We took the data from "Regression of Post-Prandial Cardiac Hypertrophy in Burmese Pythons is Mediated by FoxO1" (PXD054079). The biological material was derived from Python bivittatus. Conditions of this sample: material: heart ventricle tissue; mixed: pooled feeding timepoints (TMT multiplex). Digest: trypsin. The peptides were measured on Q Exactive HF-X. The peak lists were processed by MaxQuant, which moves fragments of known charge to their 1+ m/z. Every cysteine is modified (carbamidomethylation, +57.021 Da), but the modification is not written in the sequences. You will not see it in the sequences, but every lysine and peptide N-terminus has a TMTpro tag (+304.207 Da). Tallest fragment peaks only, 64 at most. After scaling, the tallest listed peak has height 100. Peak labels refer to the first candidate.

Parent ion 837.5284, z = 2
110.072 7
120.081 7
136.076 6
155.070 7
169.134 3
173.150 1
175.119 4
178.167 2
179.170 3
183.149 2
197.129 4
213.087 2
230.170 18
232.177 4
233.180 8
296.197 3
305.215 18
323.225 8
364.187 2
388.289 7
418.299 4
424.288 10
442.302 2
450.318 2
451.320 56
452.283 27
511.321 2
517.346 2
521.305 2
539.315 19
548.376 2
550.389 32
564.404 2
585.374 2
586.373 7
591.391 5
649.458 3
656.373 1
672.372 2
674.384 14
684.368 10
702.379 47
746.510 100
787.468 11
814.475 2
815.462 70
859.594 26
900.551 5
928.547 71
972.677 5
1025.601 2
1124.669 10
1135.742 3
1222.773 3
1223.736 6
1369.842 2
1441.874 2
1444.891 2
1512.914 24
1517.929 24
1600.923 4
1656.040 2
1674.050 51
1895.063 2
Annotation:
120.08 → Imm-F
136.08 → Imm-Y
169.13 → int PV-CO
197.13 → int PV
296.20 → int PVV
305.22 → tag ion
364.19 → int SYI
424.29 → a1
451.32 → y1
452.28 → b1
511.32 → a2
521.31 → b2-H2O
539.32 → b2
550.39 → y2
649.46 → y3
674.38 → a3
684.37 → b3-H2O
702.38 → b3
746.51 → y4
787.47 → a4
815.46 → b4
859.59 → y5
900.55 → a5
928.55 → b5
972.68 → y6
1025.60 → b6
1124.67 → b7
1135.74 → y7
1222.77 → y8
1223.74 → b8
1674.05 → precursor
Interpretation: FSYILPVVK
Certainty: firm
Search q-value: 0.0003; Source protein: Plexin-D1 (PLXND1, A0A9F5IL15); Protein positions: 907-915; Species: Python bivittatus; Stretches of unproven order: none